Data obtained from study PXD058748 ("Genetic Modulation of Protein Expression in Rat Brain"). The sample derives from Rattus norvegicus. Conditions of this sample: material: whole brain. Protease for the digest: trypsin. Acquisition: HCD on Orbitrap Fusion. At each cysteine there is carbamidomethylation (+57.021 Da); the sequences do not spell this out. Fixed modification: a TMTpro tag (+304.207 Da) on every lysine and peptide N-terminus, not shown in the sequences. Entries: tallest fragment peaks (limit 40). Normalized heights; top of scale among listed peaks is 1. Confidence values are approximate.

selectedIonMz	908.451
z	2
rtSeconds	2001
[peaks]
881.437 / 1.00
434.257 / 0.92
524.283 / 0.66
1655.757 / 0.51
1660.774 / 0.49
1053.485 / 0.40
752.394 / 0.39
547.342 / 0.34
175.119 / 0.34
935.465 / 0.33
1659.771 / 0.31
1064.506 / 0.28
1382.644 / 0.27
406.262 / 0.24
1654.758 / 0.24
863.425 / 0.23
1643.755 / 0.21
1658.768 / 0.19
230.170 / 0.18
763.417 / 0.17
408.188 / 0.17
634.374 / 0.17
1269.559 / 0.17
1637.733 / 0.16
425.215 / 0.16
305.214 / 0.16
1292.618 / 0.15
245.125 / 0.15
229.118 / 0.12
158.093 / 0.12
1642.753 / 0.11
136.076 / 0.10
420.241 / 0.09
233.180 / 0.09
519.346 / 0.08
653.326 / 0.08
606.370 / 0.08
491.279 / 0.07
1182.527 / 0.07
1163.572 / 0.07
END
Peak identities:
* 175.119 = y1
* 425.215 = y3
* 524.283 = y4
* 653.326 = y5
* 752.394 = y6
* 881.437 = y7
* 1053.485 = y9
* 1182.527 = y10
* 1269.559 = y11
* 1382.644 = y12
* 434.257 = b1
* 547.342 = b2
* 634.374 = b3
* 763.417 = b4
* 935.465 = b6
* 1064.506 = b7
* 1163.572 = b8
* 1292.618 = b9
* 158.093 = y1-NH3
* 245.125 = y2-NH3
* 408.188 = y3-NH3
* 863.425 = y7-H2O
* 406.262 = a1
* 519.346 = a2
* 229.118 = int EV
* 136.076 = imm Y
* 305.214 = tag ion
Proposed sequence: EISEGDEVEVYSR
Confidence in the match: almost certain, 99%
Mods: only the fixed ones
Calculated monoisotopic mass: 1814.8859 Da
Explained intensity: 73%
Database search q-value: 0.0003
Order not shown by the fragments: G5-D6, Y11-S12